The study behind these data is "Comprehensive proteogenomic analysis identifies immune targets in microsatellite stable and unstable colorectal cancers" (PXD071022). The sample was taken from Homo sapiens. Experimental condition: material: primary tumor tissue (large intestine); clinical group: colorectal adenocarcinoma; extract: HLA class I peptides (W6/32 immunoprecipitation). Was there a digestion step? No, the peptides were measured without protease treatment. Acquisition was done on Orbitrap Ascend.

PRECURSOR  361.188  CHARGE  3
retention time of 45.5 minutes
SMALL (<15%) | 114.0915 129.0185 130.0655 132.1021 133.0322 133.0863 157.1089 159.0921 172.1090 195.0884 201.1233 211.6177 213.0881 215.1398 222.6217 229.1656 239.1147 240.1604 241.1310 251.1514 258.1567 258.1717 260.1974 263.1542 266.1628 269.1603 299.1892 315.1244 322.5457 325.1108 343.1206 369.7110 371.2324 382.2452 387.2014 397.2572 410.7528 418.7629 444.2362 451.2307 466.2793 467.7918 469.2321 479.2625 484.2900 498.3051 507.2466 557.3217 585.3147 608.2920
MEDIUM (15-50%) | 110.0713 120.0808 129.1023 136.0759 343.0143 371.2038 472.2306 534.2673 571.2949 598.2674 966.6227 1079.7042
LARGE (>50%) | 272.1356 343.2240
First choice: RDVIM(+15.99)REF
Estimated probability: 95%
PTMs: oxidation on M5
Elemental formula: C46H76N14O14S
Matched intensity: 27%
Cleavages seen: 4 of 7
Order not fixed by the main ion series: R1-D2, R6-F8
Identified fragments: 120.0808 is immonium F, 272.1356 is b2+, 371.2038 is b3+, 451.2307 is y3+, 466.2793 is b4-H2O+, 484.2900 is b4+, 534.2673 is y4-CH4SO+, 598.2674 is y4+